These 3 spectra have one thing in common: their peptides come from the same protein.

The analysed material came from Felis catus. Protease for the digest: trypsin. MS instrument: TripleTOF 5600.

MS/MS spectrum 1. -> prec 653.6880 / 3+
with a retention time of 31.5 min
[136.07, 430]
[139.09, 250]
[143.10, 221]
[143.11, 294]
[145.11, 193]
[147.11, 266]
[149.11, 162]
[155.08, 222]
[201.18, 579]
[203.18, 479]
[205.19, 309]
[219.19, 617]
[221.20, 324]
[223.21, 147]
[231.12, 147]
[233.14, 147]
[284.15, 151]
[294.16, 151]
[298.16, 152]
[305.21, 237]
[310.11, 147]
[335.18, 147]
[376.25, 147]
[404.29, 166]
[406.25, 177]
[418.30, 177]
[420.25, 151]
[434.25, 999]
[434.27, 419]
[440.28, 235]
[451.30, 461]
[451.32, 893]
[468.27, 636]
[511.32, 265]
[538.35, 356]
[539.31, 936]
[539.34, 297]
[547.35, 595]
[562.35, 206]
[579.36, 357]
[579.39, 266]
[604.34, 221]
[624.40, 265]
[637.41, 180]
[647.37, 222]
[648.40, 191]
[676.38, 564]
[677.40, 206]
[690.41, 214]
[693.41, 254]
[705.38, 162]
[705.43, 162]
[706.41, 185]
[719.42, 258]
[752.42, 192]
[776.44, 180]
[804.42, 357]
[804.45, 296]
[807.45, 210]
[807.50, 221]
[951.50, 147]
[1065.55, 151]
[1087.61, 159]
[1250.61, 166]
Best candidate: [+304.2054]-ELEQFNSDIQK[+304.2054]
Conf.: near certain
Assignments:
451.32: y1
807.50: y4
434.25: b1
547.35: b2
676.38: b3
804.45: b4
951.50: b5
1065.55: b6
562.35: y2-NH3
1250.61: b8-NH3
406.25: a1
776.44: a4
305.21: whole tag

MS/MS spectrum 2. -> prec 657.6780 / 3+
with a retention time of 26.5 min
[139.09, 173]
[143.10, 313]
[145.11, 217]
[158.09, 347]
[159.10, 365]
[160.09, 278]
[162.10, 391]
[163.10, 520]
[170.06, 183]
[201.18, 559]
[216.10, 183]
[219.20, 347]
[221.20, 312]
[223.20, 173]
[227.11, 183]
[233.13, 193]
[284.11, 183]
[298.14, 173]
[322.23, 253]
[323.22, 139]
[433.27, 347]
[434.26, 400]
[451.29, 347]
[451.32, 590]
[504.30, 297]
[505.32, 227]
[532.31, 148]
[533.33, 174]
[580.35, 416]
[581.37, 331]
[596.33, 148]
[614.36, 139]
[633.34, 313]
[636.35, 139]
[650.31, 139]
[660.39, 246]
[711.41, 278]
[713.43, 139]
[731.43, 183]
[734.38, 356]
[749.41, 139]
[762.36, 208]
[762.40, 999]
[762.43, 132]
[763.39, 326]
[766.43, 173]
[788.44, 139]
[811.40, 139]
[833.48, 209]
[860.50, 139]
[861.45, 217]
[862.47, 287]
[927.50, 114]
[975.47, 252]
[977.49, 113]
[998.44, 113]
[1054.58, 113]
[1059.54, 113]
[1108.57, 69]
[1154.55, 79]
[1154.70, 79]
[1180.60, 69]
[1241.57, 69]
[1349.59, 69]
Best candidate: [+304.2054]-QAEEVNTEWEK[+304.2054]
Conf.: near certain
Assignments:
451.32: y1
580.35: y2
766.43: y3
734.38: y9++
433.27: b1
762.40: b4
861.45: b5
749.41: y3-NH3
1059.54: b7-NH3

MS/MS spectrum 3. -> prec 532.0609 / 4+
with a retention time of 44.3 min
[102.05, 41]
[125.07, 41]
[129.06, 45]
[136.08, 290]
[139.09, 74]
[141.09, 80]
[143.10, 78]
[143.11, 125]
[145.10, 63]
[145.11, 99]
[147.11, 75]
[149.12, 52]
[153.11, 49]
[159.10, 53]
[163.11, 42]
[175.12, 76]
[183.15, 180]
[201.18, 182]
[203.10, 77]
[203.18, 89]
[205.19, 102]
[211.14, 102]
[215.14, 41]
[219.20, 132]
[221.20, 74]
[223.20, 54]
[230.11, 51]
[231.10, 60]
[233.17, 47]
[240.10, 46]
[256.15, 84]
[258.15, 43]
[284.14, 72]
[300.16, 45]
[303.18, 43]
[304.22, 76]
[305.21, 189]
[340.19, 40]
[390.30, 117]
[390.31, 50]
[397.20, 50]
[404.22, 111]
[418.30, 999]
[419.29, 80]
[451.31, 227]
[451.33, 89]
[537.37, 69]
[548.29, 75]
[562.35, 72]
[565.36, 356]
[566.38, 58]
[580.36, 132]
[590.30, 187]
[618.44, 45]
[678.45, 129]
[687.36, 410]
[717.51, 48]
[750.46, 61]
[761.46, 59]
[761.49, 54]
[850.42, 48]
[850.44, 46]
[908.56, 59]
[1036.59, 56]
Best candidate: [+304.2054]-IFLTEQPLEGLEK[+304.2054]
Conf.: near certain
Assignments:
451.31: y1
580.36: y2
750.46: y4
418.30: b1
565.36: b2
678.45: b3
1036.59: b6
562.35: y2-H2O
761.49: b4-H2O
390.30: a1
537.37: a2
397.20: PLEG internal
102.05: Imm-E
305.21: whole tag

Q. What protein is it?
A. Dystrophin (DMD, A0ABI7Z5W7).